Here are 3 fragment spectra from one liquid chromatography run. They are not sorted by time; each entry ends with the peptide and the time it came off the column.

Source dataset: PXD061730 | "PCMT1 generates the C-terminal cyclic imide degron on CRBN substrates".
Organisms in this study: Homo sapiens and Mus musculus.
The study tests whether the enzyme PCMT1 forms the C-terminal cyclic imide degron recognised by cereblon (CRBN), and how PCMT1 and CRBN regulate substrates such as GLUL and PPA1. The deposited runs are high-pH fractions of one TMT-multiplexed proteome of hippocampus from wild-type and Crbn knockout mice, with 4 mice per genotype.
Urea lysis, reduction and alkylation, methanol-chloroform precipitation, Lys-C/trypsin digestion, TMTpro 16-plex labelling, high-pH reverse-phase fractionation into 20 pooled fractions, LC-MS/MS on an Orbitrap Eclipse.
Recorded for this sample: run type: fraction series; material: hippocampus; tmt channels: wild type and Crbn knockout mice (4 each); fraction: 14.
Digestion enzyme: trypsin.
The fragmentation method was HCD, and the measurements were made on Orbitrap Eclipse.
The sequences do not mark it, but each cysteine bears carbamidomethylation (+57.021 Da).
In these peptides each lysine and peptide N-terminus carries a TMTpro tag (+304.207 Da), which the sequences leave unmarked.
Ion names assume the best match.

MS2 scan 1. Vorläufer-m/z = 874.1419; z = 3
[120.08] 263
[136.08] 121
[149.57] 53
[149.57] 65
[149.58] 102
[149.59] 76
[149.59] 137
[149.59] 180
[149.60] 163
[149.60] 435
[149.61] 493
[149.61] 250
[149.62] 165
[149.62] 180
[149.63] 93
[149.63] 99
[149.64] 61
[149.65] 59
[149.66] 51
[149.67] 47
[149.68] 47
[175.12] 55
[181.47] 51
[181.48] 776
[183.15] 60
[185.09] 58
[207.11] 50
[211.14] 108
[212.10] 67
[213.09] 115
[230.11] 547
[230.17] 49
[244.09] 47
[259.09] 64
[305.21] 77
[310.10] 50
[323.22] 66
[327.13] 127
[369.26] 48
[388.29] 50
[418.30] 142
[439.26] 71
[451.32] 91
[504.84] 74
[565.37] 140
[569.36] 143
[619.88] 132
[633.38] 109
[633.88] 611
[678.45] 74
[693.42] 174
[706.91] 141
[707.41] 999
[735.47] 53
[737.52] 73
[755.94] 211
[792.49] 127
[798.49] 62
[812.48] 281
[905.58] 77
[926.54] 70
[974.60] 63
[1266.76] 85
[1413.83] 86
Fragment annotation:
- imm F, 120.08
- imm Y, 136.08
- y2-H2O, 212.10
- y2-NH3, 213.09
- y2, 230.11
- tag ion, 305.21
- b1(2+), 369.26
- internal PLID, 439.26
- b4(2+), 504.84
- b5(2+), 569.36
- b6(2+), 633.88
- b7(2+), 707.41
- b1, 737.52
- b8(2+), 755.94
- b9(2+), 812.48
- b11(2+), 926.54
- b6, 1266.76
- b7, 1413.83
Best match: KLGTEEFPLIDQTFYPN
Confidence: 0.99
tR = 149.0 min

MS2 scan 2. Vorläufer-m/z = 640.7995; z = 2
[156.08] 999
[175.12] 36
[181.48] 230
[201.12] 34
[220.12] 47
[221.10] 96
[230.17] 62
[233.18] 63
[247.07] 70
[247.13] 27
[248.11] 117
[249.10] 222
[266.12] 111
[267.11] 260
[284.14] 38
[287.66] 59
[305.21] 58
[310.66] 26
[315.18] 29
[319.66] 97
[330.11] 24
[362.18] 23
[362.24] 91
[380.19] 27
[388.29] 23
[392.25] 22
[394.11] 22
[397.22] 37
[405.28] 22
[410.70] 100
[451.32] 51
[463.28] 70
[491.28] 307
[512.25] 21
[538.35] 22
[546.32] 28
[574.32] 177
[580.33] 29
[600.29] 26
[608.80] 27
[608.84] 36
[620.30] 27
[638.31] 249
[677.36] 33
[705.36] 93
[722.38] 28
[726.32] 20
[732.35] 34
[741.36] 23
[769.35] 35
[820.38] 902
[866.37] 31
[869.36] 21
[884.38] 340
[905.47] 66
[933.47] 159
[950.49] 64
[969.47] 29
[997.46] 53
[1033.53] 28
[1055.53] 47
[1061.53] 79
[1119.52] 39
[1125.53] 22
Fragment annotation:
- y1, 156.08
- internal MD, 247.07
- y4-NH3(2+), 248.11
- y2-H2O, 266.12
- y2-NH3, 267.11
- y2, 284.14
- tag ion, 305.21
- b1, 362.24
- y3-NH3, 380.19
- internal M[Oxidation]MD, 394.11
- y3, 397.22
- a2, 463.28
- b2, 491.28
- y4, 512.25
- b3-CH4SO, 574.32
- precursor-CH4SO(2+), 608.80
- b3-H2O, 620.30
- b3, 638.31
- b4-CH4SO, 705.36
- y6-CH4SO, 726.32
- a4, 741.36
- b4, 769.35
- b5-CH4SO, 820.38
- b5-H2O, 866.37
- b5, 884.38
- b6-CH4SO, 933.47
- a6, 969.47
- b6, 997.46
- b7-CH4SO, 1061.53
- b7, 1125.53
Best match: GEM[Oxidation]MDLQH
Confidence: 0.99
tR = 60.6 min

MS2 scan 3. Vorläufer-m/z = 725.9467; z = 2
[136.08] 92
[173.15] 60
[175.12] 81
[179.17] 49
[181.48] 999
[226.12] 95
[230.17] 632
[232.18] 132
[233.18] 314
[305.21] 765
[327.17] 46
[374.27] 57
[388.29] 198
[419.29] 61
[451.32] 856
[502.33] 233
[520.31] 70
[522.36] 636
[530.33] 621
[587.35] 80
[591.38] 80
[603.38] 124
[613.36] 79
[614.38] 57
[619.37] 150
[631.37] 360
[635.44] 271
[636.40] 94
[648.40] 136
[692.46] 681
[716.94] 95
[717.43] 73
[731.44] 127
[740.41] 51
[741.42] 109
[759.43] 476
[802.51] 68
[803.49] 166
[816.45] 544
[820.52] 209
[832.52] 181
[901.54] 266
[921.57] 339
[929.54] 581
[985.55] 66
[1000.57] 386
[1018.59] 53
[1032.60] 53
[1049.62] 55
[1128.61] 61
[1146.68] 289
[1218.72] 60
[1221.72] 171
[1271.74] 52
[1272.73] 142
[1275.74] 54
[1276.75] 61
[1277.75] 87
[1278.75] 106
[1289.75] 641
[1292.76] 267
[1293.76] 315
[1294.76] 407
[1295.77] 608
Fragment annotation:
- tag ion, 305.21
- a1, 374.27
- y1, 451.32
- a2, 502.33
- y2, 522.36
- b2, 530.33
- a3, 603.38
- b3-H2O, 613.36
- b3, 631.37
- y3, 635.44
- y4, 692.46
- precursor-H2O(2+), 716.94
- precursor-NH3(2+), 717.43
- a4, 731.44
- b4-H2O, 741.42
- b4, 759.43
- y5-NH3, 803.49
- b5, 816.45
- y5, 820.52
- a6, 901.54
- y6, 921.57
- b6, 929.54
- b7, 1000.57
- y7-NH3, 1032.60
- y7, 1049.62
Best match: PQTQGLAK
Confidence: 0.99
tR = 78.3 min